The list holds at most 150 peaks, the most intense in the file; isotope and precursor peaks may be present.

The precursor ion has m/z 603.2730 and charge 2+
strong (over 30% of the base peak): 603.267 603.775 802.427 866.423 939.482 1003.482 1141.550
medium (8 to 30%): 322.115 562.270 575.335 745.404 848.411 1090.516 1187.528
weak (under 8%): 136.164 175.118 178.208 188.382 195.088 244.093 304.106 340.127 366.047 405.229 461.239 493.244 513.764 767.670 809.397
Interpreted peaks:
175.12  y1+
405.23  y3+
575.34  y5+
809.40  y7+
866.42  y8+
1003.48  y9+
1090.52  y10+
340.13  b3+
745.40  y7-CH4SO+
802.43  y8-CH4SO+
848.41  y8-H2O+
939.48  y9-CH4SO+
493.24  y9-H2O++
322.12  b3-H2O+
195.09  internal HG
Sequence: DSHGSM[Oxidation]GLVMR (confidence 99%)
Elemental formula: C47H80N16O17S2
Theoretical neutral mass: 1204.5329 Da
Bonds covered: 7 of 10
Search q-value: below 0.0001
Source protein: Regulator of chromosome condensation-like (LOC113505125, A0A7E5WT37)
Position in protein: 158-168
Precursor neutral mass: 1204.531 Da

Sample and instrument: Organisms in this study: Spodoptera frugiperda and Trichoplusia ni. The sample: strain: High Five; material: cells; extract: tryptic peptides, high pH reversed-phase prefractionated; method: MaxQuant Andromeda peak list, HCD FTMS. Proteins were cut into peptides with trypsin. Fragments with a clear isotope pattern were recalculated as singly charged ions.